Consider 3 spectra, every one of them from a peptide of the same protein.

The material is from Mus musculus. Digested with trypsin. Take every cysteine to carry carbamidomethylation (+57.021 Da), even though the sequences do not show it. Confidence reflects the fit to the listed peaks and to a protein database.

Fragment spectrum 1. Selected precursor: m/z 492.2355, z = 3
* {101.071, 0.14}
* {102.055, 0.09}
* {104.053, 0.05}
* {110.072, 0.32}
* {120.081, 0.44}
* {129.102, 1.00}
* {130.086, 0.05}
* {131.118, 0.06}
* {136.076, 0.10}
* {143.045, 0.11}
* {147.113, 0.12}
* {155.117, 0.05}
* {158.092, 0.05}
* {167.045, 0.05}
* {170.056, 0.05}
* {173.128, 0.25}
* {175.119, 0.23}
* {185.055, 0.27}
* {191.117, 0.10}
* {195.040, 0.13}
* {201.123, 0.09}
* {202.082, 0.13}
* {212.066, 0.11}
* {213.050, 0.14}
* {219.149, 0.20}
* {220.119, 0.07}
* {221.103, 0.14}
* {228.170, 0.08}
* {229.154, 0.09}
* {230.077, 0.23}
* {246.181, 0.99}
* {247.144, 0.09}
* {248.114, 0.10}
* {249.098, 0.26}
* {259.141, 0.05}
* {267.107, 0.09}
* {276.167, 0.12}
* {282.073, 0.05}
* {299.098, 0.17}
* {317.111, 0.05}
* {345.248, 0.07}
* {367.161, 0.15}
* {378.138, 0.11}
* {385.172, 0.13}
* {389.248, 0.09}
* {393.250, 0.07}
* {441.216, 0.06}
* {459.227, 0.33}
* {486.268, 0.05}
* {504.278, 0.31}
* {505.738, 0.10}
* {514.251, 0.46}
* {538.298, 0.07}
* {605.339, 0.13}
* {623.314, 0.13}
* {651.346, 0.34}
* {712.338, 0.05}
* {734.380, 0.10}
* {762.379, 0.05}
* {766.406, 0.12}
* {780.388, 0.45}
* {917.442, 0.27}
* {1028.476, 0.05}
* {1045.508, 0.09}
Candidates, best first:
1. DNSIQHEFS(+27.99)LTR: 90%
Fragment assignments:
y1	175.119
y2	276.167
y3	389.248
y4	504.278
y5	651.346
y6	780.388
y7	917.442
y7++	459.227
y8	1045.508
y10++	623.314
b2	230.077
b3	317.111
y1-NH3	158.092
y2-NH3	259.141
y4-H2O	486.268
y6-H2O	762.379
y8-NH3	1028.476
y8-H2O++	514.251
b2-H2O	212.066
b2-NH3	213.050
b3-H2O	299.098
a2	202.082
int SI-CO	173.128
int SI	201.123
int HE-H2O	249.098
int HE	267.107
immonium Q	101.071
immonium E	102.055
immonium H	110.072
immonium F	120.081

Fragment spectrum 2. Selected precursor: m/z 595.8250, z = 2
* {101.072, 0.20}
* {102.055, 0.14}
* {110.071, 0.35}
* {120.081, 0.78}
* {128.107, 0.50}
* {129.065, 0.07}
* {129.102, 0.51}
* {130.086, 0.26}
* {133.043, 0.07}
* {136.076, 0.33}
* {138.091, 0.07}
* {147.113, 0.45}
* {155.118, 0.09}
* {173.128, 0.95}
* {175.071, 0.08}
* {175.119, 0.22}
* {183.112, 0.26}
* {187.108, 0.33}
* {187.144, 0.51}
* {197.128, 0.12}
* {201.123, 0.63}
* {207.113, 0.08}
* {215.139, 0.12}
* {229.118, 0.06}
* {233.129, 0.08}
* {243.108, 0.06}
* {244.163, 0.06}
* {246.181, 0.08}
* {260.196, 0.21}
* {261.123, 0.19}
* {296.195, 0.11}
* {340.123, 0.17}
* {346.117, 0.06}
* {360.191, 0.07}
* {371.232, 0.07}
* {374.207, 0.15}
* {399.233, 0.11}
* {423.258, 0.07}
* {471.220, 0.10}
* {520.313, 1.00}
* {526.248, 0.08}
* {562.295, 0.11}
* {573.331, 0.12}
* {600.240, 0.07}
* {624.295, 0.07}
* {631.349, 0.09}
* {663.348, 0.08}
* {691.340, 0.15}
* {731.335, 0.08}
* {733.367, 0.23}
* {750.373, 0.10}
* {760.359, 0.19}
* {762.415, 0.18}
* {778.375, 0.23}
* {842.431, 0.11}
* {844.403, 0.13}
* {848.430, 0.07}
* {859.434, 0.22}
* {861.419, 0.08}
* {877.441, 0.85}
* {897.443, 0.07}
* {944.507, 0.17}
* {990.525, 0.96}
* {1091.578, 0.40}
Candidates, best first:
1. VTLS(+27.99)NQPYIK: 90%
Fragment assignments:
y1	147.113
y2	260.196
y3	423.258
y4	520.313
y6	762.415
y7	877.441
y8	990.525
y9	1091.578
b2	201.123
y1-H2O	129.102
y1-NH3	130.086
y5-NH3	631.349
y7-H2O	859.434
b2-H2O	183.112
b3-H2O	296.195
b5-NH3	526.248
b7-H2O	750.373
a2	173.128
int TL-CO	187.144
int TL-H2O	197.128
int TL	215.139
int LS(+27.99)	229.118
int PY-CO	233.129
int NQ	243.108
int PY	261.123
int PYI	374.207
int LS(+27.99)NQ	471.220
immonium Q	101.072
immonium Y	136.076

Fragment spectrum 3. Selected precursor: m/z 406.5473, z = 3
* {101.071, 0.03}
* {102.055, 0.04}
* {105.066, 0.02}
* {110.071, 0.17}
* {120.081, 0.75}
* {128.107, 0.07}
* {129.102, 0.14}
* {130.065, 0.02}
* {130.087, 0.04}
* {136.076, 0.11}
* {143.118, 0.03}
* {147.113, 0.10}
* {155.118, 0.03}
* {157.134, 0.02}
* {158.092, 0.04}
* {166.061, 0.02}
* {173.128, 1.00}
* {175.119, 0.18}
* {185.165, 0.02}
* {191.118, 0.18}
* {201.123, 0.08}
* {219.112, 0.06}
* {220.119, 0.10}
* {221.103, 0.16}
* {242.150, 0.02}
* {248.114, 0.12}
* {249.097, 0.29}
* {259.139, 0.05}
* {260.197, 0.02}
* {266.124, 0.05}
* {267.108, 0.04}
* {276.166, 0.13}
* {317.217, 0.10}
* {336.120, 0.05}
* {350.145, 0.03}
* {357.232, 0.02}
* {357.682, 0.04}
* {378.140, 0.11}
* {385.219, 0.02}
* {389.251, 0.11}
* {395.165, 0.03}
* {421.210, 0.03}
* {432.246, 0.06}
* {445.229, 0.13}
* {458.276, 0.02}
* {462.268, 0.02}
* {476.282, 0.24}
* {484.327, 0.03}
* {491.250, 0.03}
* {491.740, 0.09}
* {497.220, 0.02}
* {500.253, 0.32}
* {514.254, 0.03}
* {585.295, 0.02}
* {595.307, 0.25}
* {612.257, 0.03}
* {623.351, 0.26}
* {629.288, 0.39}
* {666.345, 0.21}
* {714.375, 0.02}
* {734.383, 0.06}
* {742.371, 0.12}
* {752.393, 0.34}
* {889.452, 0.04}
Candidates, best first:
1. SIQHEFSLTR: 99%
Fragment assignments:
y1	175.119
y2	276.166
y3	389.251
y4	476.282
y5	623.351
y6	752.393
y7	889.452
y7++	445.229
b2	201.123
y1-NH3	158.092
y2-NH3	259.139
y4-H2O	458.276
y6-H2O	734.383
y8-H2O++	500.253
a2	173.128
int IQ	242.150
int HE-H2O	249.097
int QH	266.124
int HE	267.108
int QHE	395.165
immonium Q	101.071
immonium E	102.055
immonium H	110.071
immonium F	120.081

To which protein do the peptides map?
Thy-1 membrane glycoprotein (Thy1, P01831).

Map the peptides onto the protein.
DNSIQHEFSLTR (46-57), SIQHEFSLTR (48-57), VTLSNQPYIK (79-88).

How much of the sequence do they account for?
14% of the protein: 22 of 162 residues.